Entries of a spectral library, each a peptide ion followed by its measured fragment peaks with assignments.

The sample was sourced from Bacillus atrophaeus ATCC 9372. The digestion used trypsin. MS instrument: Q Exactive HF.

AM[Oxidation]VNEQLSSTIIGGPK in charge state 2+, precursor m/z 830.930
120.081 = 562
129.102 = 535 <y1-H2O>
130.086 = 293 <y1-NH3>
134.892 = 125
138.055 = 517
147.113 = 296 <y1>
161.929 = 141
175.119 = 141
202.052 = 210
218.150 = 319
219.079 = 796 <b2>
244.164 = 141 <y2>
290.150 = 624 <a3>
301.185 = 227 <y3>
318.149 = 134 <b3>
355.068 = 142
358.208 = 358 <y4>
456.657 = 117
457.655 = 144
471.293 = 191 <y5>
490.270 = 136
521.767 = 151
561.233 = 261 <b5>
620.288 = 138
629.806 = 161
773.458 = 138
859.486 = 1000 <y9>
972.576 = 601 <y10>
973.562 = 400
1042.525 = 226
1100.621 = 515 <y11>
1229.660 = 293 <y12>
1258.595 = 221
1259.612 = 313
1315.639 = 160
1343.713 = 382 <y13>
1344.691 = 252
1442.754 = 244
1443.776 = 176
1486.816 = 146
Probability correct: 0.99

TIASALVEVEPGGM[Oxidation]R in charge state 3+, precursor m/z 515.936
129.102 = 64
132.080 = 50
159.091 = 78
169.133 = 150
170.060 = 90
175.118 = 112 <y1>
183.112 = 71
187.144 = 685 <a2>
197.128 = 166 <b2-H2O>
201.123 = 104 <int(VE-CO)>
209.091 = 60
212.103 = 80 <int(PGG)>
215.138 = 424 <b2>
229.117 = 155 <int(VE)>
230.112 = 54 <int(ASA)>
235.130 = 168 <y5-CH4SO²⁺>
241.132 = 129
243.133 = 64
258.160 = 306
267.128 = 520 <y5²⁺>
272.160 = 53 <int(IAS)>
284.159 = 61
286.150 = 54
343.197 = 87 <int(IASA)>
355.199 = 55 <b4-H2O>
372.197 = 136 <y4-CH4SO>
399.187 = 98
408.221 = 53
420.200 = 103
426.232 = 185 <b5-H2O>
436.197 = 193 <y4>
444.243 = 85 <b5>
452.223 = 54
469.251 = 1000 <y5-CH4SO>
496.200 = 70
513.228 = 214
519.270 = 108
533.249 = 938 <y5>
539.318 = 176 <b6-H2O>
557.325 = 106 <b6>
580.279 = 77
598.293 = 179 <y6-CH4SO>
606.301 = 609
626.315 = 108
634.335 = 87
638.385 = 115 <b7-H2O>
644.278 = 54 <y6-H2O>
651.807 = 54
654.338 = 55
656.392 = 84 <b7>
659.327 = 61
662.291 = 203 <y6>
677.338 = 580
679.332 = 73
697.358 = 111 <y7-CH4SO>
747.424 = 353
755.358 = 78
761.357 = 125 <y7>
767.422 = 97 <b8-H2O>
785.435 = 63 <b8>
826.403 = 125 <y8-CH4SO>
846.490 = 138
890.397 = 90 <y8>
1106.517 = 75
Probability correct: 0.99

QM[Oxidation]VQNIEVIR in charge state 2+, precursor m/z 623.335
86.097 = 711 <imm. L/I>
101.071 = 377 <a1>
101.179 = 234
110.072 = 384
121.658 = 241
129.102 = 823
167.082 = 299
175.118 = 608 <y1>
179.988 = 236
195.077 = 468
226.120 = 398
239.094 = 338
259.075 = 854 <b2-NH3>
276.101 = 485 <b2>
295.101 = 288
387.274 = 370 <y3>
448.252 = 359
516.315 = 453 <y4>
582.329 = 997
582.838 = 405
614.329 = 903 <precursor-H2O²⁺>
629.400 = 428 <y5>
743.438 = 773 <y6>
854.485 = 332 <y7-NH3>
863.192 = 281
871.491 = 861 <y7>
970.561 = 1000 <y8>
Probability correct: 0.99